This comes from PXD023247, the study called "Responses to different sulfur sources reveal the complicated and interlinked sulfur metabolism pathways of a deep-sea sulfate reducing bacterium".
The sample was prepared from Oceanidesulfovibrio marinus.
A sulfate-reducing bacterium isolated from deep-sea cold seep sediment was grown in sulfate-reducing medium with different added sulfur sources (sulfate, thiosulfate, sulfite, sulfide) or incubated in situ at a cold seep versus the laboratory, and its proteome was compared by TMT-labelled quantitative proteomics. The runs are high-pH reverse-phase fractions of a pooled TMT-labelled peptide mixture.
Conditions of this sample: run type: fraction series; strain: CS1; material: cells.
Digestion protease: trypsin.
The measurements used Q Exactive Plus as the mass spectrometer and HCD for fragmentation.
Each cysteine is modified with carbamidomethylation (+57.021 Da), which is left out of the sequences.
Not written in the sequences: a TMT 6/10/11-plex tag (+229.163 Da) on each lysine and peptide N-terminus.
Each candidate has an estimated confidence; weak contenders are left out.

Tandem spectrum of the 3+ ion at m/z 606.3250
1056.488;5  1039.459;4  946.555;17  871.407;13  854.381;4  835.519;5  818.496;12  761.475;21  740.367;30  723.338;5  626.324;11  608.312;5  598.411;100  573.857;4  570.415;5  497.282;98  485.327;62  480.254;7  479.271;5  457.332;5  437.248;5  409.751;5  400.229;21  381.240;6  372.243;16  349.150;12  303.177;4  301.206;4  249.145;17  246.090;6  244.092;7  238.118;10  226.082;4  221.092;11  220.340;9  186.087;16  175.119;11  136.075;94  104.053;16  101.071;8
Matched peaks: 175.119 y1 +R, 303.177 y3 +GA, 400.229 y4 +P, 497.282 y5 +P, 249.145 y5++, 626.324 y6 +E, 740.367 y7 +N, 871.407 y8 +M, 1056.488 y10 +GQ, 301.206 b1 +A, 372.243 b2 +A, 485.327 b3 +L, 598.411 b4 +I, 761.475 b5 +Y, 818.496 b6 +G, 946.555 b7 +Q, 480.254 y5-NH3, 608.312 y6-H2O, 723.338 y7-NH3, 854.381 y8-NH3, 1039.459 y10-NH3, 457.332 a3, 570.415 a4, 186.087 int(GQ), 221.092 int(YG), 226.082 int(NE-H2O), 244.092 int(NE), 246.090 int(MN), 349.150 int(YGQ), 101.071 imm. Q, 104.053 imm. M, 136.075 imm. Y
Peptide call: AALIYGQMNEPPGAR
Posterior probability: 99%
PTMs: only the fixed ones; Chemical formula: C77[13C]4H130N21[15N]O23S; Theoretical neutral mass: 1815.9504 Da; Precursor error: +1.5 ppm; Bond coverage: 13 of 14; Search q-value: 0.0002; Source protein: ATP synthase subunit beta (atpD, A0A6P1ZNR4); Taxon: Oceanidesulfovibrio marinus; Precursor neutral mass: 1815.953 Da; Order not shown by the fragments: G13-A14